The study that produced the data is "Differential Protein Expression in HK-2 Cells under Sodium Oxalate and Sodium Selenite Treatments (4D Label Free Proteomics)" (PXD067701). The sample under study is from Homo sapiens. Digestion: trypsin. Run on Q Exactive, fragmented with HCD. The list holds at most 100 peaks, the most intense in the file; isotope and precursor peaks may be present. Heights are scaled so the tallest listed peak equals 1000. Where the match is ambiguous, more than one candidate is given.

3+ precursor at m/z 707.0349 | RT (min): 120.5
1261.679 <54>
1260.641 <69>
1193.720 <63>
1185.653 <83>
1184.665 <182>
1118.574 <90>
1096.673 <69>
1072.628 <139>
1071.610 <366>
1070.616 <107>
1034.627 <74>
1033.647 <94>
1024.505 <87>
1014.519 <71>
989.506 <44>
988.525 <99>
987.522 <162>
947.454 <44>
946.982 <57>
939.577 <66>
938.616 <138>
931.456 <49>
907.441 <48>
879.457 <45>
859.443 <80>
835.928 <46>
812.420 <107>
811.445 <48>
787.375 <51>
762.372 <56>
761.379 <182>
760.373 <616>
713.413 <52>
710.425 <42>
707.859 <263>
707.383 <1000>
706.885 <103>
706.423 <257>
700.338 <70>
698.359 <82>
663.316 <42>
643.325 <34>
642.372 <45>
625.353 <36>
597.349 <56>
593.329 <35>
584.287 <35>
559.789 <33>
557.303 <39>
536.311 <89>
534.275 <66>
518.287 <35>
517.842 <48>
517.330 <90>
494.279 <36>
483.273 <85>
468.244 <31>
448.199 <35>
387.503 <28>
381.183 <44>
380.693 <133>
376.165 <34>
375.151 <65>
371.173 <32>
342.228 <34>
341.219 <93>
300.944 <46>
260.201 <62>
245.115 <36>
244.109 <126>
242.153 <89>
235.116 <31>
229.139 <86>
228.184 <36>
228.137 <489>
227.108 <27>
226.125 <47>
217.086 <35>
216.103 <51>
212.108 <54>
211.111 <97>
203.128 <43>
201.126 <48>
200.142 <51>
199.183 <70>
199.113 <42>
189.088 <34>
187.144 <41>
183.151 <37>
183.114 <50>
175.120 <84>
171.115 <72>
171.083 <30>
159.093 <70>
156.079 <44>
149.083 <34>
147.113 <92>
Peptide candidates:
- DTSMLKPTLMAAVPEIMDR: 90%
Backbone bonds with an ion: 8 of 18; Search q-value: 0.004; Protein match: Fatty acid CoA ligase Acsl3 (ACSL3, O95573); Position in protein: 371-389; Protein's organism: Homo sapiens; Order not fixed by the main ion series: D1-T2, S3-L9, I16-D18
Peak assignments: y1 175.12, a2 189.09, b2 217.09, int AAV 242.15, y6++ 380.69, y4 534.28, b10++ 559.79, y5 663.32, y6 760.37, y6 M+1 761.38, y7 859.44, b9 987.52, b9 M+1 988.53, b10 1118.57, b12 1260.64